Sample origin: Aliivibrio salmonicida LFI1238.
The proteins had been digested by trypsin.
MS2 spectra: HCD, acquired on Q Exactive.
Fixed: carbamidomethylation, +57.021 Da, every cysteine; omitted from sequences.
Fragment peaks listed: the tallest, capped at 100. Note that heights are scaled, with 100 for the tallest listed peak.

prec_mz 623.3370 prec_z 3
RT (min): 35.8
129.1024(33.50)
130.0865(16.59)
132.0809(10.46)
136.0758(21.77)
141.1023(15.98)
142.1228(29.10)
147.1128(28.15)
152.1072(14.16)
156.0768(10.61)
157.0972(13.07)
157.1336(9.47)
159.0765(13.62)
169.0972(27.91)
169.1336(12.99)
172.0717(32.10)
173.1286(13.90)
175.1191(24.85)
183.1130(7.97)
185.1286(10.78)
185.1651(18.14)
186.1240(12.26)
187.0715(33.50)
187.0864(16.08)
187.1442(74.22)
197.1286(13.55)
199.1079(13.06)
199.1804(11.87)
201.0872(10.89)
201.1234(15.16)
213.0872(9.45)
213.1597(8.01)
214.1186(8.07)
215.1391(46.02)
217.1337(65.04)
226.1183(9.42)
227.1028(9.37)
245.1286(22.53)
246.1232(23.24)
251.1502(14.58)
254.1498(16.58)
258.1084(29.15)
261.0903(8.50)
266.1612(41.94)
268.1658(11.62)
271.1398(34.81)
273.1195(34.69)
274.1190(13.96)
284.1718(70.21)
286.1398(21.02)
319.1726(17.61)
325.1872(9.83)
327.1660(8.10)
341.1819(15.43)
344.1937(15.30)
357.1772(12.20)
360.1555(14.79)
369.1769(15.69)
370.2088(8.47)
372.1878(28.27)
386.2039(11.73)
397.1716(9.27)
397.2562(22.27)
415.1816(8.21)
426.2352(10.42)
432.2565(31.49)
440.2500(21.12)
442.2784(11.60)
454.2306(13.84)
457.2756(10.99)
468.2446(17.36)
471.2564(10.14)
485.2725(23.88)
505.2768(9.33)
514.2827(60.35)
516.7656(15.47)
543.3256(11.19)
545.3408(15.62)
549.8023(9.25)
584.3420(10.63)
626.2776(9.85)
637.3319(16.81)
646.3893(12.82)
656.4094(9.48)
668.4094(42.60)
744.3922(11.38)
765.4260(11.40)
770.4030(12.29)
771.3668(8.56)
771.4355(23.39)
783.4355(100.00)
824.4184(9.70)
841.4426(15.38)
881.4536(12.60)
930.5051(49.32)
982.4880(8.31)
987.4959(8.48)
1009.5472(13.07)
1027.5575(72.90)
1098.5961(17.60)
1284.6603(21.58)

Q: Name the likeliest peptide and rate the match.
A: LTGNVVGEAPFN[Deamidated]GTLIHK (high, 99%)

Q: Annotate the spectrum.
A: 129.1024 is y1-18, 130.0865 is y1-17, 147.1128 is y1, 187.1442 is a2, 197.1286 is b2-18, 215.1391 is b2, 254.1498 is b3-18, 258.1084 is internal-GEA, 266.1612 is y2-18, 271.1398 is internal-GNV, 273.1195 is internal-TGN, 284.1718 is y2, 286.1398 is internal-VGE, 357.1772 is internal-VGEA, 360.1555 is internal-PFN[Deamidated], 369.1769 is b4-17, 370.2088 is internal-GNVV, 372.1878 is internal-TGNV, 386.2039 is b4, 397.2562 is y3, 457.2756 is a5, 468.2446 is b5-17, 485.2725 is b5, 505.2768 is y9-18^2, 514.2827 is y9^2, 549.8023 is y10^2, 584.3420 is b6, 668.4094 is y6, 765.4260 is y7-18, 770.4030 is b8, 783.4355 is y7, 824.4184 is b9-17, 841.4426 is b9, 930.5051 is y8, 1009.5472 is y9-18, 1027.5575 is y9, 1098.5961 is y10, 1284.6603 is y12